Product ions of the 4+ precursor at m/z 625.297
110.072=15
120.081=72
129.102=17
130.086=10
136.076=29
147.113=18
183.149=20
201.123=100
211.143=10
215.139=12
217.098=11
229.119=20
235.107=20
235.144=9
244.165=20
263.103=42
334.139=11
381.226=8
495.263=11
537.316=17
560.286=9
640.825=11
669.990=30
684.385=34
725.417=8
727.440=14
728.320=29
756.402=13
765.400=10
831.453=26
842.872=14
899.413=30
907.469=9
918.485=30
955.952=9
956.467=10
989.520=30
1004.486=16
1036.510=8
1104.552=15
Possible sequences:
* DLFDPIIEERHGGYQPSDEH(ox)K [20%]
* DLFDPIIEERHGGYQP(ox)SDEHK [20%]
Precursor neutral mass: 2497.159 Da
Ion assignments (best match): 110.072 [immonium H]; 120.081 [immonium F]; 129.102 [y1-H2O]; 130.086 [y1-NH3]; 136.076 [immonium Y]; 147.113 [y1]; 183.149 [internal-PI-CO]; 201.123 [a2]; 211.143 [internal-PI]; 229.119 [b2]; 235.107 [internal-FD-CO]; 263.103 [internal-FD]; 669.990 [y17(3+)]; 728.320 [y6]; 842.872 [y14(2+)]; 899.413 [y15(2+)]; 955.952 [y16(2+)]; 1004.486 [y17(2+)]

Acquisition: The biological source of the sample is Mus musculus. Recorded for this sample: strain: C57BL/10J; extract: SDS lysate, MED FASP LysC and trypsin digest. The proteins were cleaved with trypsin. Instrument: Q Exactive HF; fragmentation: HCD.